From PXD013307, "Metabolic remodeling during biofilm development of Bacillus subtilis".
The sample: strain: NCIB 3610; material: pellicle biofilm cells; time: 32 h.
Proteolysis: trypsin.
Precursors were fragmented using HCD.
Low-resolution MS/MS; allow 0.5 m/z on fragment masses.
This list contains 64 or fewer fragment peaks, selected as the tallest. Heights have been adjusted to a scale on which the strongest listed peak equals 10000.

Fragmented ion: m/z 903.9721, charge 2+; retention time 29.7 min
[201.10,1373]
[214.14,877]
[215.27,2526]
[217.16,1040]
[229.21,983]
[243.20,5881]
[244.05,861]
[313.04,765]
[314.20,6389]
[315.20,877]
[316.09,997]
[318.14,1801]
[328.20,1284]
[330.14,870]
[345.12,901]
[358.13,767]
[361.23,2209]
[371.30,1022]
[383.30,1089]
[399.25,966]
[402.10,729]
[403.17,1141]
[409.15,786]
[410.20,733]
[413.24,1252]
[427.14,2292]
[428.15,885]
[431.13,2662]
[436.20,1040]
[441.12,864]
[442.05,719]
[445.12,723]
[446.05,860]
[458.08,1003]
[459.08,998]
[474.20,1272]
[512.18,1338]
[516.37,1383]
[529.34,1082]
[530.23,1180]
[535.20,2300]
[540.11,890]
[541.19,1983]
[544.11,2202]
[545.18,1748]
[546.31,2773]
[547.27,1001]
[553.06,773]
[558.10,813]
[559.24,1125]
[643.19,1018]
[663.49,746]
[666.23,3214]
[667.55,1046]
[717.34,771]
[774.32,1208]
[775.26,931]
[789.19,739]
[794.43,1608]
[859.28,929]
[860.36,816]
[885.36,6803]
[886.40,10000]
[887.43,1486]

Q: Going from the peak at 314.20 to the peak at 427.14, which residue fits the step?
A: Taking the difference yields 112.94, in agreement with leucine or isoleucine (L/I), residue mass 113.08.

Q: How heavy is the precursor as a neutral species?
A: Mass (neutral) 1805.930 Da, computed as (m/z − 1.00728) × 2.

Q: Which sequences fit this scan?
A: LEALSEQNQKPSHNVI
Reliability: 99%

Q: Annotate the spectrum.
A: b2 243.20 | b3 314.20 | y3 345.12 | a4 399.25 | b4-H2O 409.15 | b4 427.14 | b4 13C 428.15 | b6 643.19 | b12²⁺ 663.49 | y6 666.23 | y7 794.43 | b8 885.36

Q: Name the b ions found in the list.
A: b2, b3, b4, b6, b8 and b12.

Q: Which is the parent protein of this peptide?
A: Uncharacterized protein YqhQ (yqhQ, P54515), residues 303 to 318.